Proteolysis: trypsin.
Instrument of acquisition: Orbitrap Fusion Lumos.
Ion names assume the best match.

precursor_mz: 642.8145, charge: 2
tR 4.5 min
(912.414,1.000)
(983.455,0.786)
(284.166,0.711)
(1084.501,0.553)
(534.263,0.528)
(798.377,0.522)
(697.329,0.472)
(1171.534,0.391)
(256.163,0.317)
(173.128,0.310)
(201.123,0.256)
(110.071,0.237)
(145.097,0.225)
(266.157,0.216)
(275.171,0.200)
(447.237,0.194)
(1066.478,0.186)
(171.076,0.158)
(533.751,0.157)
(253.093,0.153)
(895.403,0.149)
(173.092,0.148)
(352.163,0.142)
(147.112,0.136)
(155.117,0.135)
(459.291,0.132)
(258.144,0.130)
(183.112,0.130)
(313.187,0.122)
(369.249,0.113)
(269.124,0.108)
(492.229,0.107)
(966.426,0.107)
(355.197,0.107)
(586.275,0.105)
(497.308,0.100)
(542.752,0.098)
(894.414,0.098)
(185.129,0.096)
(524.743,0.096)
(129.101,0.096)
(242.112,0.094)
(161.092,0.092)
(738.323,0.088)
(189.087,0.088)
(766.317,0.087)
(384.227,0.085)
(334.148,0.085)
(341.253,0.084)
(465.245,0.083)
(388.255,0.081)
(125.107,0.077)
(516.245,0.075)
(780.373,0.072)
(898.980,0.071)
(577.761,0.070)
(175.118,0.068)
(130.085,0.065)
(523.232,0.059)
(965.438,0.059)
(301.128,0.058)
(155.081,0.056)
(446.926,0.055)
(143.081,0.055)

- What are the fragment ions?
  y1 +K 147.112
y3 +YH 447.237
y4 +S 534.263
y5 +Y 697.329
y6 +T 798.377
y7 +N 912.414
y8 +A 983.455
y8++ 492.229
y9 +T 1084.501
y9++ 542.752
y10 +S 1171.534
y10++ 586.275
b2 +LS 201.123
y1-H2O 129.101
y1-NH3 130.085
y6-H2O 780.373
y7-H2O 894.414
y7-NH3 895.403
y8-H2O 965.438
y8-NH3 966.426
y9-H2O 1066.478
y9-H2O++ 533.751
y10-NH3++ 577.761
b2-H2O 183.112
b4-H2O 355.197
a2 173.128
internal-TA-CO 145.097
internal-TA-H2O 155.081
internal-ST-CO 161.092
internal-ST-H2O 171.076
internal-TA 173.092
internal-ST 189.087
internal-YH 301.128
H immonium 110.071

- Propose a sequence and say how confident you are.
  LSTANTYSYHK
Conf.: 0.99

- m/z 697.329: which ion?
  m/z 697.329 is identified as y5, representing the last 5 residues (YSYHK), charge 1+.

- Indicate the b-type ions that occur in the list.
  b2.

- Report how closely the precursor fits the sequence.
  A theoretical m/z of 642.8146 puts the error at -0.1 ppm.

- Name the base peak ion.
  At m/z 912.414 the ion is y7, which denotes the last 7 residues (NTYSYHK), charge 1+.